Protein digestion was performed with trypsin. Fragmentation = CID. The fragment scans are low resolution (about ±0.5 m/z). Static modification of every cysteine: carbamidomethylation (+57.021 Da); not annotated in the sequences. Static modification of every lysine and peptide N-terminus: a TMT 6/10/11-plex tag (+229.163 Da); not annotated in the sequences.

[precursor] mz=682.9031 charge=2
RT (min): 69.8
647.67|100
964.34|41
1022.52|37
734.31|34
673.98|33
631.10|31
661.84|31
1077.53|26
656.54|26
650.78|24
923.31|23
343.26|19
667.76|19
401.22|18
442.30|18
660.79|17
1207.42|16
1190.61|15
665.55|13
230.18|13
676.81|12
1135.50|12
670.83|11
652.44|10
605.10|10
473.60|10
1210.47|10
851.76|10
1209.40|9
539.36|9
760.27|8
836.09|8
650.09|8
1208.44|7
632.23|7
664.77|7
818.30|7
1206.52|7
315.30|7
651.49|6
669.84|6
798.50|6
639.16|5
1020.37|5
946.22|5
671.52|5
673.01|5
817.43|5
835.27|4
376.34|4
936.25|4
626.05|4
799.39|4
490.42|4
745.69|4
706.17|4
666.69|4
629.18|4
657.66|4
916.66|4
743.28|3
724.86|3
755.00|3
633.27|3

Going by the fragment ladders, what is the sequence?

Converting the precursor at m/z 682.9031 (2+) to neutral mass gives 1363.792 Da.

y ions in order from the C-terminus, measured from water plus a proton (19.018):
y? 401.22: +382.20 = a gap (residues unknown)
y? 760.27: +359.05 = a gap (residues unknown)
y? 923.31: +163.04 = Y
y? 1022.52: +99.21 = V
Gap from the last y ion to MH+: 342.28 = L/I with the terminal +229.16

Beginning at a proton (1.007), read the b ions from the N-terminus:
b1 343.26: +342.25 = L/I with the terminal +229.16
b2 442.30: +99.04 = V
b4 734.31: +292.01 = a gap (could be E + Y, in either order)
b5 835.27: +100.96 = T
b6 964.34: +129.07 = E
b7 1077.53: +113.19 = L/I
b8 1190.61: +113.08 = L/I
Subtract the last b ion from the whole peptide (MH+, less water): 156.18 = R

Given the precursor mass, the b ion at 734.31 and the y ion at 760.27 break bonds that are 128.77 apart: E

matched_peptide = LVYETELLR; calculated_mass = 1363.791 Da. Telling L from I takes more than these masses.

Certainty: 99%
Fragment matches: 315.30 a1, 343.26 b1, 401.22 y3, 442.30 b2, 673.98 parent-18^2+, 734.31 b4, 743.28 y6-17, 760.27 y6, 817.43 b5-18, 835.27 b5, 923.31 y7, 964.34 b6, 1022.52 y8, 1077.53 b7, 1190.61 b8